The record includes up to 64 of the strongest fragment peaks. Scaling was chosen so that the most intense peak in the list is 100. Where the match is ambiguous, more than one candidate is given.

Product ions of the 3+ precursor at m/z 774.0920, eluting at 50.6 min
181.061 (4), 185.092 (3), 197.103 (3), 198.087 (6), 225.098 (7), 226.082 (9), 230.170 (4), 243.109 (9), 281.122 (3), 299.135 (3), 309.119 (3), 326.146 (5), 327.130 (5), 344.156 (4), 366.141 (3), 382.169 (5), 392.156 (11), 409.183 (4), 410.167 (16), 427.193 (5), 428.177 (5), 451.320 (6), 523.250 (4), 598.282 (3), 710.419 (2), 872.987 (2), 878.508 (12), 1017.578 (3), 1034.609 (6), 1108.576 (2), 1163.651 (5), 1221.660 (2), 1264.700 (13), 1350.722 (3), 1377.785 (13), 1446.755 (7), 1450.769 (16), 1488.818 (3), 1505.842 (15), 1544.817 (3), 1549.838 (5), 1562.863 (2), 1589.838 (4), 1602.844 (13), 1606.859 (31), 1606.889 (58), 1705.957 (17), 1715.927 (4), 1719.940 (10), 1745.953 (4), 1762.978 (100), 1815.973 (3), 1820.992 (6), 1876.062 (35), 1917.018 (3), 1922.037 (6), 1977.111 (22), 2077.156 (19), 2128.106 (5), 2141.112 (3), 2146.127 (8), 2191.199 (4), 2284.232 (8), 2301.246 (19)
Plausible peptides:
  QNTTLGVTQLTERPAC(+57.02)VK(+304.21) (prob. 0.99)
PTMs: carbamidomethylation on C16 and a TMTpro tag on K18
Chemical formula: C92[13C]7H171N27[15N]2O32S
Calculated monoisotopic mass: 2319.2541 Da
Precursor mass error: +0.0 ppm
Share of listed intensity explained: 59%
Backbone bonds with an ion: 14 of 17
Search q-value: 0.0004
Precursor neutral mass: 2319.254 Da
Order taken from the database: Q1-N2, P14-A15, C16-V17
Matched peaks: 451.320 y1, 710.419 y3, 878.508 y5, 1034.609 y6, 1163.651 y7, 1264.700 y8, 1377.785 y9, 1505.842 y10, 1606.889 y11, 1705.957 y12, 1762.978 y13, 1876.062 y14, 1977.111 y15, 243.109 b2, 344.156 b3, 1017.578 y6-NH3, 1488.818 y10-NH3, 1745.953 y13-NH3, 872.987 y13-H2O++, 225.098 b2-H2O, 226.082 b2-NH3, 326.146 b3-H2O, 327.130 b3-NH3, 427.193 b4-H2O, 428.177 b4-NH3, 598.282 b6-NH3

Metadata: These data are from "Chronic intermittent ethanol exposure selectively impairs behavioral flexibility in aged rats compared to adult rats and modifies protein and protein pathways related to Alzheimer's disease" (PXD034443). The specimen is from Rattus norvegicus. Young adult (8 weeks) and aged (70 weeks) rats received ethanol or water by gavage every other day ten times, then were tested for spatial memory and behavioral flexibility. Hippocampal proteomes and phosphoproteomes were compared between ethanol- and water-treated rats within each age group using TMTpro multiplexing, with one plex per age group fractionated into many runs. Sample details: material: hippocampus; time: young adult (8 weeks old at start); tmt mix: ethanol gavage and water gavage rats; fraction: 21. Digestion: trypsin. Mass spectrometer: Q Exactive HF.